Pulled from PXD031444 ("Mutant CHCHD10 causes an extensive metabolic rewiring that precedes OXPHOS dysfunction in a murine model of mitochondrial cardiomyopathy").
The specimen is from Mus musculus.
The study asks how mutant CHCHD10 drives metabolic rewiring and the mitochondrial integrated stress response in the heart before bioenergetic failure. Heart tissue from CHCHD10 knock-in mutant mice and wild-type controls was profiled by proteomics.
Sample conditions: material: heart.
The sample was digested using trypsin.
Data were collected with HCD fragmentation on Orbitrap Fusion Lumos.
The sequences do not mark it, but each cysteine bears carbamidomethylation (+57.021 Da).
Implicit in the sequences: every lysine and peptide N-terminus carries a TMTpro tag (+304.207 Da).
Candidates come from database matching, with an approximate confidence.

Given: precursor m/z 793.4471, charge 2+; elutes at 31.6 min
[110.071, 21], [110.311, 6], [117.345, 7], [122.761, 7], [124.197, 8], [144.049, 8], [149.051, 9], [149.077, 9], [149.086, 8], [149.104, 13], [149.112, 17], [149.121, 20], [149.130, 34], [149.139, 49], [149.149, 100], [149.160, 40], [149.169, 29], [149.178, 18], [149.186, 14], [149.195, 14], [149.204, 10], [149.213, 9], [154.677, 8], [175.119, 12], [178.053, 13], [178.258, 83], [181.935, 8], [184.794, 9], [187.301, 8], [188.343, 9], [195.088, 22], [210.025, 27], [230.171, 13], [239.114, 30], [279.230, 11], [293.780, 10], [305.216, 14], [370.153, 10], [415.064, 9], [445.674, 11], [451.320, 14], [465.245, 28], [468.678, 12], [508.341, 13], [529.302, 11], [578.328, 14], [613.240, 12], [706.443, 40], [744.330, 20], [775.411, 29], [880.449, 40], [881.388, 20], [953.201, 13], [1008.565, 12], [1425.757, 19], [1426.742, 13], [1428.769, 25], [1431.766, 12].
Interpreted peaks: 305.216 [whole tag], 451.320 [y1], 465.245 [b1], 508.341 [y2], 578.328 [b2], 706.443 [y4], 880.449 [b5], 1008.565 [y7]
Suggested sequence: CISTNPTGK [90%]
Modifications: only the fixed ones; Chemical formula: C55[13C]14H118N14[15N]4O21S; Monoisotopic mass: 1584.8791 Da; Error: +0.4 ppm; Bond coverage: 5 of 8; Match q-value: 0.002; Protein's organism: Mus musculus; Measured neutral mass: 1584.880 Da; Order not fixed by the main ion series: S3-N5, P6-T7